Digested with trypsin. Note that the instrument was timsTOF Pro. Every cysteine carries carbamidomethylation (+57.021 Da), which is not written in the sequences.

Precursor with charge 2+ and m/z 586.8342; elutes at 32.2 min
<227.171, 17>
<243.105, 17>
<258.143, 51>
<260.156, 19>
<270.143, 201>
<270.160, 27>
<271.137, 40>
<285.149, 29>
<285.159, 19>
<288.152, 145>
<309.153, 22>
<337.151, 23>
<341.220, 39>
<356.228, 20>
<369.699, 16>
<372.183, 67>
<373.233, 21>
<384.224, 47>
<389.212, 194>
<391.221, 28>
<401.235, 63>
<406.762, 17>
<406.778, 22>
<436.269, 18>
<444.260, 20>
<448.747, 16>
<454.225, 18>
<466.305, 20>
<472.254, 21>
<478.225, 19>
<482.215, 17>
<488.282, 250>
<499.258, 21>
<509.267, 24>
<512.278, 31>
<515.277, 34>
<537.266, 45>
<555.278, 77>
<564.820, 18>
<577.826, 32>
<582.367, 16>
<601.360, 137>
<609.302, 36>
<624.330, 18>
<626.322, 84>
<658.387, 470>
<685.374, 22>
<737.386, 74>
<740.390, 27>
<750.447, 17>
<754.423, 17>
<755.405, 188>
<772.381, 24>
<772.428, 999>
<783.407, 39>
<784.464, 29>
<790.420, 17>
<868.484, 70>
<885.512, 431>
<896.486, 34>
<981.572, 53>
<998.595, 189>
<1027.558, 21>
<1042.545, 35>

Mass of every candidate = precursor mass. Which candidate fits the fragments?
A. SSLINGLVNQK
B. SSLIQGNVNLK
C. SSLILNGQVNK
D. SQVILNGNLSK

Best fit: A

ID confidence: confident, 99%
Peak assignments:
  772.43 y(7)
  658.39 y(6)
  885.51 y(8)
  488.28 y(4)
  270.14 b(3)-H2O
  389.21 y(3)
  998.60 y(9)
  755.41 y(7)-NH3
  288.15 b(3)
  601.36 y(5)
  555.28 b(6)-NH3
  868.48 y(8)-NH3
  372.18 y(3)-NH3
  401.24 b(4)
  981.57 y(9)-NH3
  258.14 y(2)-NH3
  384.22 internal NGLV
  515.28 b(5)
  577.83 p-H2O++
  784.46 b(8)
  260.16 a(3)
  243.11 internal NQ